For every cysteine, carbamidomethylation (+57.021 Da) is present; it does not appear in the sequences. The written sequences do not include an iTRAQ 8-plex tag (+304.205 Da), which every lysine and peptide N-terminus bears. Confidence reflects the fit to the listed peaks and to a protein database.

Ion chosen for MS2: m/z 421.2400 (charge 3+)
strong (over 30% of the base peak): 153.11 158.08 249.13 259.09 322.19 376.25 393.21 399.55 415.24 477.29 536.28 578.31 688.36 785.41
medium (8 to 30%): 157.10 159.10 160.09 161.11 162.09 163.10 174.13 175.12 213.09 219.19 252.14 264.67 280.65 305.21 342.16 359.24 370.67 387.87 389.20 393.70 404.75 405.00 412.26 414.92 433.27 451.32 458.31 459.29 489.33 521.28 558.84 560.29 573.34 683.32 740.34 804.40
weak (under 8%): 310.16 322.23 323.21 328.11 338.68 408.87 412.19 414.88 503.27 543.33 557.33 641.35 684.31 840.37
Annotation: 393.21 is y7++ | 376.25 is b1+ | 785.41 is y7+ | 415.24 is p-H2O+++ | 477.29 is b2+ | 688.36 is y6+ | 359.24 is y3+ | 175.12 is y1+ | 573.34 is y5+ | 305.21 is intact tag | 458.31 is y4+ | 459.29 is b2-H2O+ | 804.40 is b5+ | 328.11 is PDD internal
Proposed sequence: ATPDDVALR 0.99
PTMs: only the fixed ones | Formula: C47[13C]7H92N15[15N]O18 | Calculated mass: 1260.6981 Da | Precursor error: +0.1 ppm | Explained intensity: 28% | Cleavages seen: 7 of 8 | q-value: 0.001 | From protein: PDZ domain-containing protein (PTTT1_LOCUS8027, A0A8J9X0L3) | Observed mass: 1260.698 Da

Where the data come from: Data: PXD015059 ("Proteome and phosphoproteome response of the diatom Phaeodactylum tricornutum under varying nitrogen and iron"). Biological source: Phaeodactylum tricornutum. Sample details: material: cells. Enzyme: trypsin. Instrument used: LTQ Orbitrap Velos.